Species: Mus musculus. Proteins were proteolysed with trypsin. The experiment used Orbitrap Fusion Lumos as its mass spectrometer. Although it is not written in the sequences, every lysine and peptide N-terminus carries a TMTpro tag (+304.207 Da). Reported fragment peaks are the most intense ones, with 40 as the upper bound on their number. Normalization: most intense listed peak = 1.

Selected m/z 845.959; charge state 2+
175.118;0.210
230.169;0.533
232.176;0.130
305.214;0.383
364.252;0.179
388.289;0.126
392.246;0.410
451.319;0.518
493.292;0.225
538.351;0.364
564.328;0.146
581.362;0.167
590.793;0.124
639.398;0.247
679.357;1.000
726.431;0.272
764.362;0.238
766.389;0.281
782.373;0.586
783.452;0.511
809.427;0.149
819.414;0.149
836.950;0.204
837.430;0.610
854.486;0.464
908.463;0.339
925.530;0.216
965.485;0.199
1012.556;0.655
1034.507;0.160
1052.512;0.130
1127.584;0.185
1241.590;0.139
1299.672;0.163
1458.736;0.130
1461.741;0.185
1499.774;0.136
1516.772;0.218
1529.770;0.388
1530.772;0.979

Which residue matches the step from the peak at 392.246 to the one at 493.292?
The distance between the peaks is 101.046, which fits the residue mass of threonine (T), 101.048.

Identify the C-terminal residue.
K = lysine.

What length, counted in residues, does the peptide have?
Residue count: 12.

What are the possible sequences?
STADSAAGSTSK
P(correct): 99%

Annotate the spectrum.
305.214: cleaved tag, 364.252: a1, 392.246: b1, 451.319: y1, 493.292: b2, 538.351: y2, 564.328: b3, 639.398: y3, 679.357: b4, 726.431: y4, 766.389: b5, 783.452: y5, 809.427: a6, 819.414: b6-H2O, 836.950: precursor-H2O^2, 837.430: b6, 854.486: y6, 908.463: b7, 925.530: y7, 965.485: b8, 1012.556: y8, 1034.507: b9-H2O, 1052.512: b9, 1127.584: y9, 1299.672: y11

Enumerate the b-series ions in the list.
b1, b2, b3, b4, b5, b6, b7, b8 and b9.